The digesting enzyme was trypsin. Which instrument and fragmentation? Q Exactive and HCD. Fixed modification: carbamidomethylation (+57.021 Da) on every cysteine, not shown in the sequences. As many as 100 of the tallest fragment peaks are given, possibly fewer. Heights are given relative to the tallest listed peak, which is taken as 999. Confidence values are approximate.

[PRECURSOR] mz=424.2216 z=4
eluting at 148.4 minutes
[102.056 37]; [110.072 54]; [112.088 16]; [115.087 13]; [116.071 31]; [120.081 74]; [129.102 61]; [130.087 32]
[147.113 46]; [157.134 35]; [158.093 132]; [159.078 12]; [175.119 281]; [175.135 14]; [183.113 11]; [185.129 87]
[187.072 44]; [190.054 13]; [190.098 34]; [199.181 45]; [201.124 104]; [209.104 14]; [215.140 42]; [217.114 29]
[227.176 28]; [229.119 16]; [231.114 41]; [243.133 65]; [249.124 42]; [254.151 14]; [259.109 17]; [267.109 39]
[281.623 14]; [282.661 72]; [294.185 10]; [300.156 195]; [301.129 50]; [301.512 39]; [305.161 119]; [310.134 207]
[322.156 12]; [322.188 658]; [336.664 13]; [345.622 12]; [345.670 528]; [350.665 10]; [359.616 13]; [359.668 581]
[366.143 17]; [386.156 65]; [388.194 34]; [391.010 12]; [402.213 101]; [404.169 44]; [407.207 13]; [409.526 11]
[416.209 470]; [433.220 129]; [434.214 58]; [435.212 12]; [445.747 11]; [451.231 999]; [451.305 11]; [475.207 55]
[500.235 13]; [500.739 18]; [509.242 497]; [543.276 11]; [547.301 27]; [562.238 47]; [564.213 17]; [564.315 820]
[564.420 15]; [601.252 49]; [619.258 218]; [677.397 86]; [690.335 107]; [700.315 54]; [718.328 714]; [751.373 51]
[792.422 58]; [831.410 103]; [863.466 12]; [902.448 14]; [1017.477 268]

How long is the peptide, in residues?
A total of 15 residues.

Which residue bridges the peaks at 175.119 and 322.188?
The gap amounts to 147.069; the matching residue is phenylalanine (F) at residue mass 147.068.

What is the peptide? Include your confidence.
#1 HEHASGVLADIIEFR | 99%

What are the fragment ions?
175.119 [y1] | 322.188 [y2] | 451.231 [y3] | 564.315 [y4] | 282.661 [y4^2] | 677.397 [y5] | 792.422 [y6] | 863.466 [y7] | 267.109 [b2] | 404.169 [b3] | 475.207 [b4] | 562.238 [b5] | 281.623 [b5^2] | 619.258 [b6] | 310.134 [b6^2] | 718.328 [b7] | 359.668 [b7^2] | 831.410 [b8] | 416.209 [b8^2] | 902.448 [b9] | 1017.477 [b10] | 509.242 [b10^2] | 158.093 [y1-NH3] | 305.161 [y2-NH3] | 433.220 [y3-H2O] | 217.114 [y3-H2O^2] | 386.156 [b3-H2O] | 601.252 [b6-H2O] | 301.129 [b6-H2O^2] | 700.315 [b7-H2O] | 350.665 [b7-H2O^2] | 407.207 [b8-H2O^2] | 500.235 [b10-H2O^2] | 751.373 [b14-H2O^2] | 690.335 [a7] | 157.134 [internal-LA-CO] | 159.078 [internal-AS] | 185.129 [internal-LA] | 187.072 [internal-AD] | 199.181 [internal-II-CO] | 201.124 [internal-DI-CO] | 209.104 [internal-HA] | 215.140 [internal-IE-CO] | 227.176 [internal-II] | 229.119 [internal-DI] | 243.133 [internal-IE] | 300.156 [internal-LAD] | 102.056 [imm(E)] | 110.072 [imm(H)] | 112.088 [imm(R-NH3)] | 120.081 [imm(F)]